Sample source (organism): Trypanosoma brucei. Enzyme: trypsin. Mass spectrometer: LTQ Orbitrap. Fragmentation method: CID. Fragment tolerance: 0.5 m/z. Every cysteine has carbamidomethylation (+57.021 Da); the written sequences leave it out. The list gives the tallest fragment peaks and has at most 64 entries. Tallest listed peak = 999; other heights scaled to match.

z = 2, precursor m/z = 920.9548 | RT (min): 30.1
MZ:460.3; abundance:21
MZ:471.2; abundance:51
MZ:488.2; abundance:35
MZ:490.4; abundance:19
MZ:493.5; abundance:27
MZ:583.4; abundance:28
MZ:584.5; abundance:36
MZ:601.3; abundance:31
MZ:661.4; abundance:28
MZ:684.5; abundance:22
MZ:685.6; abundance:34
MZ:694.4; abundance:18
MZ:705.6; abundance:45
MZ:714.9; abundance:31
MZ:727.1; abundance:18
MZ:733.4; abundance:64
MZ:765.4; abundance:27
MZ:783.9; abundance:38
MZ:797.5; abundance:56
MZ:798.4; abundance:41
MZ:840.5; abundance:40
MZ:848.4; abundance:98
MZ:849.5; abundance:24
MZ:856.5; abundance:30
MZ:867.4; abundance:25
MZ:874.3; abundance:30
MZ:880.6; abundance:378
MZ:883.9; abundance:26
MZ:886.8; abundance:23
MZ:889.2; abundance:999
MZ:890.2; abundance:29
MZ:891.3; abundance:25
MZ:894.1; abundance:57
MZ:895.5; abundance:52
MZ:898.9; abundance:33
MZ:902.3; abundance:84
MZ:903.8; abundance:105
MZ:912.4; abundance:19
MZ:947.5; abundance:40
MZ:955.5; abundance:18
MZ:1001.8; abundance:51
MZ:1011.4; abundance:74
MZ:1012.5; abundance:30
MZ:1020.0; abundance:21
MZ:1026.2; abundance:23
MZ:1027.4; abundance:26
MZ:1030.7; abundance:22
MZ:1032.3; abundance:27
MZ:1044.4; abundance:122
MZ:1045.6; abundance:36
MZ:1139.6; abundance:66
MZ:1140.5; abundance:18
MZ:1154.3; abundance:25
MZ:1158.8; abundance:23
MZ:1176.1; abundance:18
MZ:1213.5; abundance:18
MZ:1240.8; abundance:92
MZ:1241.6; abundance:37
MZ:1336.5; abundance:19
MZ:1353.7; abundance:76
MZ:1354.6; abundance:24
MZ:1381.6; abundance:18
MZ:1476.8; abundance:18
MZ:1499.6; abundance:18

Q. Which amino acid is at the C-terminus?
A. It is lysine (K).

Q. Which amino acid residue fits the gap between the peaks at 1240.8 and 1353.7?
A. Observed difference: 112.9. Matching residue: leucine or isoleucine (L/I). Residue mass: 113.1.

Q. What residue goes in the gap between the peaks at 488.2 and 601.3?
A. Peak-to-peak difference 113.1; matches leucine or isoleucine (L/I), residue mass 113.1.

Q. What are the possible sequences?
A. NCNVITKVDNEM[Oxidation]FLK
Posterior probability: 0.99
Runners-up: none

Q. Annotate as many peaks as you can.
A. 460.3 = a4+, 471.2 = b4-NH3+, 488.2 = b4+, 583.4 = b5-H2O+, 601.3 = b5+, 684.5 = b6-H2O+, 783.9 = y13++, 797.5 = y6+, 895.5 = y7-NH3+, 1044.4 = b9+, 1139.6 = y9+, 1240.8 = y10+, 1241.6 = y10+ M+1, 1353.7 = y11+, 1354.6 = y11+ M+1